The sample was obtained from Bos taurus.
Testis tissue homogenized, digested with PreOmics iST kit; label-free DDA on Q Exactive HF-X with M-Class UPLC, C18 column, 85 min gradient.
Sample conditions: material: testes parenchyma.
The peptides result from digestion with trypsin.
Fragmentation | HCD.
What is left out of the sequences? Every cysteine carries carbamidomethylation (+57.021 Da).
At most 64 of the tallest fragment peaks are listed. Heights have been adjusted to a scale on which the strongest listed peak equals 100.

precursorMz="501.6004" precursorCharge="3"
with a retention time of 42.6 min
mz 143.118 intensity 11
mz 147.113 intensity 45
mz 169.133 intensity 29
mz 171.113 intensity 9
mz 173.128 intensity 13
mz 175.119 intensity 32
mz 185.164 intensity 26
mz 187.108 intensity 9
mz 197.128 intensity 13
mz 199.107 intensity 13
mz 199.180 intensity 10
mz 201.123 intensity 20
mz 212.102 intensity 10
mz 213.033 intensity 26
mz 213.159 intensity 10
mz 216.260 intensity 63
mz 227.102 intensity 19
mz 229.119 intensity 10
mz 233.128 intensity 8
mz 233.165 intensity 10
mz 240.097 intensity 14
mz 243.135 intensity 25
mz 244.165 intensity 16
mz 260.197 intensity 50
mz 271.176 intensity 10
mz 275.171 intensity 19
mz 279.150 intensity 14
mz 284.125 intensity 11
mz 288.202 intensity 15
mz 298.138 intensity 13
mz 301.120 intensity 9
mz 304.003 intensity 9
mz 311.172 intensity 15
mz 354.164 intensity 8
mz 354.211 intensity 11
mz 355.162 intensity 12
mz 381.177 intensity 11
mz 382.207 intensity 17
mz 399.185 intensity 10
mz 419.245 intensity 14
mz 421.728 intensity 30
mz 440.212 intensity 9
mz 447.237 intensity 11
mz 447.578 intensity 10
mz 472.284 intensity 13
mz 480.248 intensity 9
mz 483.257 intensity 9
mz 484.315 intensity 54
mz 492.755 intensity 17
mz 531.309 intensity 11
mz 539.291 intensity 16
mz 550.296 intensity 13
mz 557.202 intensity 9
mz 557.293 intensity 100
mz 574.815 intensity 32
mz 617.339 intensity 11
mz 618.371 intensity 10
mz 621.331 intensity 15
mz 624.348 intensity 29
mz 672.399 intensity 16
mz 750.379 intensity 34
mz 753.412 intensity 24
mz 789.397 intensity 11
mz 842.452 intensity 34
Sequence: APNVPAAEPVPESPK
Certainty: firm, 99%
Mods: none; Calculated monoisotopic mass: 1501.7777 Da; Error: +1.1 ppm; Intensity explained: 27%; Bonds covered: 7 of 14; Measured neutral mass: 1501.779 Da; Residues the ladder does not order: A1-V4, P5-A6, P9-V10, P11-S13
Interpreted peaks:
  557.293 y5
  147.113 y1
  750.379 b8
  753.412 y7
  382.207 b4
  244.165 y2
  539.291 y5-H2O
  311.172 internal-PNV
  621.331 b7
  279.150 y5(2+)
  298.138 internal-AEP
  550.296 b6
  354.211 a4